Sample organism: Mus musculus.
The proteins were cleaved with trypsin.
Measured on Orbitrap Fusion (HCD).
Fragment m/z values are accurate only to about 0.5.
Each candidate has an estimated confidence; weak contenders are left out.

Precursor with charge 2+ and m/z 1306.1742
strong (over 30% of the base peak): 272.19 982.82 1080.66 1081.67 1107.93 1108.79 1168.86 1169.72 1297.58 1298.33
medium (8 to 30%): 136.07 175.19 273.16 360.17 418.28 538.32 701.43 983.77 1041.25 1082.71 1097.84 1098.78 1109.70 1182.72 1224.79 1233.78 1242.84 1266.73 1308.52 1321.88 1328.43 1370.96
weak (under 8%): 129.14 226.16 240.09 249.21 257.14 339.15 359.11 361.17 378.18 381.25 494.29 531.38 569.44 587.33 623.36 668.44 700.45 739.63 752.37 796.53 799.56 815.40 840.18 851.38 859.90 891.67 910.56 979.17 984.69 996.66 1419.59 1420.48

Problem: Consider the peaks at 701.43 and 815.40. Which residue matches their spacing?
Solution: gap=113.97; residue=asparagine (N); residue mass=114.04

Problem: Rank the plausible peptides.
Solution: KSNAHYNLQNAFNLAEQHLGLTK (99%)

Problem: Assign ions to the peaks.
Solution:
y1-H2O	129.14
Y immonium	136.07
y4	418.28
y5	531.38
b5	538.32
y6	668.44
b6	701.43
y7	796.53
b7	815.40
b8-H2O	910.56
y9	996.66
b18(2+)	1041.25
b21(2+)	1182.72
precursor-H2O(2+)	1297.58
y12	1370.96

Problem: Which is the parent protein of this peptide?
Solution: Spectrin beta chain, non-erythrocytic 1 (Sptbn1, Q62261), residues 227 to 249.

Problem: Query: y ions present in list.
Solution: y4, y5, y6, y7, y9 and y12.

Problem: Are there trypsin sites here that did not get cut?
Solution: 1, C-terminal to K1.